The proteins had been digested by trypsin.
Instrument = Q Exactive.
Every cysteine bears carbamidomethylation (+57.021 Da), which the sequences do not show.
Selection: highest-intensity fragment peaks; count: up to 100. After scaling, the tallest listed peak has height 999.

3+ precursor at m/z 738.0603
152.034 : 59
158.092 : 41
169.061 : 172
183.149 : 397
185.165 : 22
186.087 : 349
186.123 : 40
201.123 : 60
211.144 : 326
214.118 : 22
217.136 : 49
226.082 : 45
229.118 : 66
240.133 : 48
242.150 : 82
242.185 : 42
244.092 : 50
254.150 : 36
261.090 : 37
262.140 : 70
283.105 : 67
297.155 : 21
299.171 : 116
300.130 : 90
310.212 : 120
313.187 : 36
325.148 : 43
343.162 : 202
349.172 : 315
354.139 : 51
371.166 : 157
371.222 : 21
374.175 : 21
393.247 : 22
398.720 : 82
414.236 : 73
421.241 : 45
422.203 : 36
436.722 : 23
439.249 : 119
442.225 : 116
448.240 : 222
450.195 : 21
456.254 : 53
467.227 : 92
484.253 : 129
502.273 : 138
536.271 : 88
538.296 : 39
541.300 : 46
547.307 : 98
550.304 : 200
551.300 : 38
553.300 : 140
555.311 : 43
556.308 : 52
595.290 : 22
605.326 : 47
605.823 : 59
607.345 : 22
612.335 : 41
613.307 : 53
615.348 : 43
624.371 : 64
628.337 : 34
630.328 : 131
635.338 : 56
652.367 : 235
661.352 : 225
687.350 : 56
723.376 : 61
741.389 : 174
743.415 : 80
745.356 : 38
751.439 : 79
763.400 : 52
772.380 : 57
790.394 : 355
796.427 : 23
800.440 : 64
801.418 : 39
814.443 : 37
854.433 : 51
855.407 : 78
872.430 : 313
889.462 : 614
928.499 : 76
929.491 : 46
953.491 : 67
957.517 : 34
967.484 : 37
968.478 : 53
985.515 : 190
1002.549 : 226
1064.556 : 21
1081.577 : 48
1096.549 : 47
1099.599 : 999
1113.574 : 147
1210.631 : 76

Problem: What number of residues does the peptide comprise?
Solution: Residue count: 20.

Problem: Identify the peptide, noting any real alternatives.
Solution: GQNALKEMLQPLVENVVSDK
Assignment confidence: very strong

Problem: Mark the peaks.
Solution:
262.140 y(2)
349.172 y(3)
448.240 y(4)
547.307 y(5)
661.352 y(6)
790.394 y(7)
889.462 y(8)
1002.549 y(9)
1099.599 y(10)
550.304 y(10)++
186.087 b(2)
300.130 b(3)
371.166 b(4)
484.253 b(5)
741.389 b(7)
872.430 b(8)
436.722 b(8)++
985.515 b(9)
1113.574 b(10)
1210.631 b(11)
772.380 y(7)-H2O
541.300 y(10)-H2O++
605.326 y(11)-H2O++
169.061 b(2)-NH3
283.105 b(3)-NH3
354.139 b(4)-NH3
467.227 b(5)-NH3
723.376 b(7)-H2O
855.407 b(8)-NH3
1096.549 b(10)-NH3
158.092 a(2)
456.254 a(5)
957.517 a(9)
183.149 internal PL-CO
186.123 internal NV-CO
201.123 internal VE-CO
211.144 internal PL
214.118 internal NV
226.082 internal EN-H2O
229.118 internal VE
242.150 internal LQ
242.185 internal LK
244.092 internal EN
261.090 internal EM
299.171 internal NAL
310.212 internal PLV
313.187 internal NVV
325.148 internal VEN-H2O
343.162 internal VEN
374.175 internal EML
502.273 internal LKEM
553.300 internal PLVEN
652.367 internal PLVENV
605.823 y(11)-H2O++ isotope

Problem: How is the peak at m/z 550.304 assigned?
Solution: m/z 550.304 is y(10)++: the last 10 residues (PLVENVVSDK), charge 2+.

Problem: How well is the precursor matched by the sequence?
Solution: The theoretical m/z is 738.0596, which gives an error of +1.0 ppm.

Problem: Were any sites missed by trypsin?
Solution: Number missed: 1, directly after K6.

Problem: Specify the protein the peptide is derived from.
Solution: Ras GTPase-activating-like protein IQGAP1 (DPMN_106592, A0A9D4K591), residues 1186 to 1205; number of other genes with the same peptide: 1.